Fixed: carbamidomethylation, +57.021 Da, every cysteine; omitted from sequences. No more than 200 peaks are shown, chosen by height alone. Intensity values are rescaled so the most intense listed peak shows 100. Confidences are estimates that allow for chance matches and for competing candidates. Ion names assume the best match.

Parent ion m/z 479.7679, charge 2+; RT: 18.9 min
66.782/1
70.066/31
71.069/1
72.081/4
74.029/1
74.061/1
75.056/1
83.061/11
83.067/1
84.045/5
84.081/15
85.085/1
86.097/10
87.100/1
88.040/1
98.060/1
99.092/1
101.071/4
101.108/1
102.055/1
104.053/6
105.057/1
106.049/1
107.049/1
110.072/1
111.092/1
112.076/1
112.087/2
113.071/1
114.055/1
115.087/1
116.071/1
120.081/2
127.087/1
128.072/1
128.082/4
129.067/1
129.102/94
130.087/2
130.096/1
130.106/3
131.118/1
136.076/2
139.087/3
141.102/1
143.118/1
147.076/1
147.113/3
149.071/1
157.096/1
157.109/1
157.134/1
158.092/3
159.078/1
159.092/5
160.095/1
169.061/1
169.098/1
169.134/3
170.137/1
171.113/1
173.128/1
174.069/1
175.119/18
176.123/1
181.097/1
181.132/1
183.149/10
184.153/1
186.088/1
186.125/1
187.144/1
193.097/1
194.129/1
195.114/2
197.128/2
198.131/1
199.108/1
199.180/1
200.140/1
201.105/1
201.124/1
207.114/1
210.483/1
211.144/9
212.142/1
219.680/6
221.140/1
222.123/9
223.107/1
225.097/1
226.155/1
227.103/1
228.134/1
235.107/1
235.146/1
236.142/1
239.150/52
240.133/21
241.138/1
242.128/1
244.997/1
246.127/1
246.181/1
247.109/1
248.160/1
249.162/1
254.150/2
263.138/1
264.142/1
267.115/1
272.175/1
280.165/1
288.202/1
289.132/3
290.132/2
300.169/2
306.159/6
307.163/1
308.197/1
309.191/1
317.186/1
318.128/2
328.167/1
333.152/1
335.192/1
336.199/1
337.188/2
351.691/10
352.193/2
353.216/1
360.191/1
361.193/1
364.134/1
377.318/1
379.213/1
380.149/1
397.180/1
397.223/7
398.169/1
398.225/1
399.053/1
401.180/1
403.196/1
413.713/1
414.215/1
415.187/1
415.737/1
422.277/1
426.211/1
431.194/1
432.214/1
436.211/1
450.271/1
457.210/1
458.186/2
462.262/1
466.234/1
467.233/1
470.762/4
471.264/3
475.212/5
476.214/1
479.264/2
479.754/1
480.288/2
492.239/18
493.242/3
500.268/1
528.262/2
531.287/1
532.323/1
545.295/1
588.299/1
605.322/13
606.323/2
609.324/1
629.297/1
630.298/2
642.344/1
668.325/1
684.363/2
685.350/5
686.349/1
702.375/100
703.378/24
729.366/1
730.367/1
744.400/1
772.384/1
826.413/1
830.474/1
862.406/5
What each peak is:
y_1+ +R: 175.12
y_2+ +M: 306.16
y_3+ +W: 492.24
y_4+ +L: 605.32
y_5+ +P: 702.38
y_5++: 351.69
y_6+ +K: 830.47
y_6++: 415.74
y_1-H2O+: 157.11
y_1-NH3+: 158.09
y_2-NH3+: 289.13
y_3-NH3+: 475.21
y_4-NH3+: 588.30
y_5-NH3+: 685.35
b_2-H2O+: 239.15
b_2-NH3+: 240.13
b_3-NH3+: 337.19
b_4-NH3+: 450.27
a_1+: 101.07
precursor-H2O++: 470.76
internal PL-CO: 183.15
internal PL: 211.14
internal KP: 226.16
internal LW-CO: 272.18
internal WM-CO: 290.13
internal LW: 300.17
internal WM: 318.13
internal PLW: 397.22
internal PLWM: 528.26
Imm-P: 70.07
Imm-Q-NH3: 84.05
Imm-K-NH3: 84.08
Imm-L/I: 86.10
Imm-K: 101.11
Imm-M: 104.05
Imm-R-NH3: 112.09
Imm-W: 159.09
Imm-P isotope: 71.07
Imm-K-NH3 isotope: 85.09
Imm-L/I isotope: 87.10
Imm-M isotope: 105.06
Imm-W isotope: 160.10
y_1+ isotope: 176.12
internal PL-CO isotope: 184.15
b_2-NH3+ isotope: 241.14
y_2+ isotope: 307.16
y_5++ isotope: 352.19
internal PLW isotope: 398.23
precursor-H2O++ isotope: 471.26
y_3-NH3+ isotope: 476.21
y_3+ isotope: 493.24
y_4+ isotope: 606.32
y_5-NH3+ isotope: 686.35
y_5+ isotope: 703.38
Sequence: QKPLWMR
Confidence: confident
Also possible: n/a
Modifications: none | Elemental formula: C44H71N13O9S | Monoisotopic mass: 957.5218 Da | Precursor error: -0.6 ppm | Cleavages seen: 6 of 6 | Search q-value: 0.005 | Protein match: Heat shock protein 90 (PF3D7_0708400, Q8IC05) | Position in protein: 312-318 | Organism: Plasmodium falciparum | Neutral mass: 957.521 Da | Order not shown by the fragments: none

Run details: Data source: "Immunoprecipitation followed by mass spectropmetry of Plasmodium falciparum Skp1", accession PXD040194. The sample analysed here came from Plasmodium falciparum 3D7. Digestion was done with trypsin. The mass spectrometer used was Q Exactive HF, with HCD as the fragmentation method.